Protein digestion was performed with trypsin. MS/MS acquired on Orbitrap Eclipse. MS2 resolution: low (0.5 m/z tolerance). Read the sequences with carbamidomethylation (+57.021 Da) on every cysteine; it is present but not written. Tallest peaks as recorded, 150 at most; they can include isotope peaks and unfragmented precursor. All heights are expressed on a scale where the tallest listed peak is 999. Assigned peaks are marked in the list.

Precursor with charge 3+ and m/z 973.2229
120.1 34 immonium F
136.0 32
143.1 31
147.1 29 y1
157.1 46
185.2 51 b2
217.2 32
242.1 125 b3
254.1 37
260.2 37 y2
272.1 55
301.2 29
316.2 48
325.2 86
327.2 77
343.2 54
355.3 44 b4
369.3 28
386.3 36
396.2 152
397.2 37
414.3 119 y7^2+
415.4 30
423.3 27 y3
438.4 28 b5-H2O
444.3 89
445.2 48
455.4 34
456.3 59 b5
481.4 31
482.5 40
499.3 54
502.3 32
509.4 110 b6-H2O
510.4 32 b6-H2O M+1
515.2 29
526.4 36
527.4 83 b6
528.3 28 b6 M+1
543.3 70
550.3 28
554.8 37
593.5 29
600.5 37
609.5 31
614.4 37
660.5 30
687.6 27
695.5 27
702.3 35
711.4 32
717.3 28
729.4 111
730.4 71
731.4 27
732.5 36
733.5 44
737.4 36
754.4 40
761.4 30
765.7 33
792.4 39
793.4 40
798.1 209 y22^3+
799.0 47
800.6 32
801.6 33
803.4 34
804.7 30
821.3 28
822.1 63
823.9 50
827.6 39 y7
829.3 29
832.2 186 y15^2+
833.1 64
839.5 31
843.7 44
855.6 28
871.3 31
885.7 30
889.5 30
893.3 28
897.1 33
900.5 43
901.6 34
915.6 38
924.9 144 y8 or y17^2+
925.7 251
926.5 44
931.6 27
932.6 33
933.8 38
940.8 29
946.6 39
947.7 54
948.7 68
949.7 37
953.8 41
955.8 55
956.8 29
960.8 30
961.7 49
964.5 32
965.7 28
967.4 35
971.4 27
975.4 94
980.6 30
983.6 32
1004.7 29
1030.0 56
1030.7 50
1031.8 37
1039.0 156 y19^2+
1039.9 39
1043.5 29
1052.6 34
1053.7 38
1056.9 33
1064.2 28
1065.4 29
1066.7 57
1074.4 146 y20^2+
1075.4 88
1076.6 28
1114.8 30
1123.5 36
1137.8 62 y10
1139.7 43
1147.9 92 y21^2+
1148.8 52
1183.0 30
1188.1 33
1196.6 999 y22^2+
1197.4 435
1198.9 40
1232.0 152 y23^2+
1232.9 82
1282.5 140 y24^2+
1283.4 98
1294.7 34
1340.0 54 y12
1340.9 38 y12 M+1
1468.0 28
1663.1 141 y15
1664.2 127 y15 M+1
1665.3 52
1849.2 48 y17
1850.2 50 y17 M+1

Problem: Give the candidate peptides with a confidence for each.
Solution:
* ALGITAPFAQVGEPLLTTGRPPPPLYLK (confident)

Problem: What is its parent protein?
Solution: non-specific serine/threonine protein kinase (TGME49_289050, S8EWT9), residues 2730 to 2757.

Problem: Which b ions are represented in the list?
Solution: b2, b3, b4, b5 and b6.